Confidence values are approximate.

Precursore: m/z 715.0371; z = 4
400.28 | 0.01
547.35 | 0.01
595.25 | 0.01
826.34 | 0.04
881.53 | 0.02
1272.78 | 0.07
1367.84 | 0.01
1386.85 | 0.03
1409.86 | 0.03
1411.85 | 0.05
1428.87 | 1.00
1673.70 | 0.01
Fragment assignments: 595.25 [y5] | 826.34 [b8]
Best hit: TAHNSEADLEES[Phospho]FNEHELEPSS[Phospho]PK 40% / TAHNSEADLEES[Phospho]FNEHELEPS[Phospho]SPK 5%
The peaks do not settle the modification site.

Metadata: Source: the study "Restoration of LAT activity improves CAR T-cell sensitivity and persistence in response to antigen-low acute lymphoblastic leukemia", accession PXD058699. Source species: Homo sapiens. Digested with trypsin. The experiment used Q Exactive HF-X as its mass spectrometer. The peak lists were processed by MaxQuant, which moves fragments of known charge to their 1+ m/z.